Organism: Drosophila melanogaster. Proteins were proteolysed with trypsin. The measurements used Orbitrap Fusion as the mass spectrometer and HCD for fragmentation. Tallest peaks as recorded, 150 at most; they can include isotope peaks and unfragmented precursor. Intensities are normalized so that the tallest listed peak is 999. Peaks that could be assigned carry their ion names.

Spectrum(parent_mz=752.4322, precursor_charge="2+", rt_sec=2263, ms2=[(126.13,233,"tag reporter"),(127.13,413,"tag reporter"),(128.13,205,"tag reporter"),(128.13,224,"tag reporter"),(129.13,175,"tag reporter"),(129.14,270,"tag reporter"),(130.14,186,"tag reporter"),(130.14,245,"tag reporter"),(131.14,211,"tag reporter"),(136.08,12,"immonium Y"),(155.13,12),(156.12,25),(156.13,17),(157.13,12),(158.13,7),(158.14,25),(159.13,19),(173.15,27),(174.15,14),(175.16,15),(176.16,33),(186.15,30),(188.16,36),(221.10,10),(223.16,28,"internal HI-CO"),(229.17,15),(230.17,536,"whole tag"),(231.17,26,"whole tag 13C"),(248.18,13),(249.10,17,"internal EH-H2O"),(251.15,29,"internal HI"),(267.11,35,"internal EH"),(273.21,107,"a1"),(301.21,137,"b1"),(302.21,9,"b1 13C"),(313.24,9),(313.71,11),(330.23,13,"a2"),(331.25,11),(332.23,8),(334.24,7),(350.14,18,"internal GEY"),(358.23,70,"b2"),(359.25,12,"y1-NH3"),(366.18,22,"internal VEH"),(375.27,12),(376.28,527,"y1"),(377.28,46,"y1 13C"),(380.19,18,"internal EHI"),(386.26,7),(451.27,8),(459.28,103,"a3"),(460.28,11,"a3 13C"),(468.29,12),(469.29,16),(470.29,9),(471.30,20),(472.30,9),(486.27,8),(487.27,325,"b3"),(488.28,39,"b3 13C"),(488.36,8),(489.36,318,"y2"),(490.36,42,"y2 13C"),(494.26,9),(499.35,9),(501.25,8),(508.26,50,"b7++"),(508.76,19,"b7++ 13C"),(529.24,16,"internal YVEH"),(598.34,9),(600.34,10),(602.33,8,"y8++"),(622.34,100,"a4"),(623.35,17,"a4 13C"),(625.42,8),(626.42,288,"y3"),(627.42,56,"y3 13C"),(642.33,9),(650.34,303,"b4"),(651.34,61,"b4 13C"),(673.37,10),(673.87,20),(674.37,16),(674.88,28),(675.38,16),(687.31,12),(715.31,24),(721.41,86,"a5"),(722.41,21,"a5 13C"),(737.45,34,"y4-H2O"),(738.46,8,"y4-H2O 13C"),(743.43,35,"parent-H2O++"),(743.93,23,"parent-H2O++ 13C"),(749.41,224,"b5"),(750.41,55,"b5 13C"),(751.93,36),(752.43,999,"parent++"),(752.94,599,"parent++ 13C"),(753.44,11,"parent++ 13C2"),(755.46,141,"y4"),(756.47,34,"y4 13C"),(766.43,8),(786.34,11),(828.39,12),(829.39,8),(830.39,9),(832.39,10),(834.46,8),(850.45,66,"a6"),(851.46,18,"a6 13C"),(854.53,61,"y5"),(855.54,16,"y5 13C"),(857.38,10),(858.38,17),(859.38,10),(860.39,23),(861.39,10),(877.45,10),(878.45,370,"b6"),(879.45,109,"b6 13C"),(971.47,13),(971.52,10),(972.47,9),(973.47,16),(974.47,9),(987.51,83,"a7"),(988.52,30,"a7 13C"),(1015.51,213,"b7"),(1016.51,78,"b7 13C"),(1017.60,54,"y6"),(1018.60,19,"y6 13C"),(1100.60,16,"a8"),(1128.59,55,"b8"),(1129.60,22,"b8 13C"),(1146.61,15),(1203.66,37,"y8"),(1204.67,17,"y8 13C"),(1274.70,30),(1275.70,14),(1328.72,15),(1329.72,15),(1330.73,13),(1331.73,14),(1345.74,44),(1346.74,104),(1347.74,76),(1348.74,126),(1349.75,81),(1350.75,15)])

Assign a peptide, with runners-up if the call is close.
(+229.16)-AGEYVEHIK(+229.16) (confidence 99%)

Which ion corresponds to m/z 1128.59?
For m/z 1128.59, the assignment is b8: the first 8 residues (AGEYVEHI), charge 1+.

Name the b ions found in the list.
b1, b2, b3, b4, b5, b6, b7 and b8.

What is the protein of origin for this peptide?
Maltase A1 (Mal-A1, P07190), residues 335 to 343.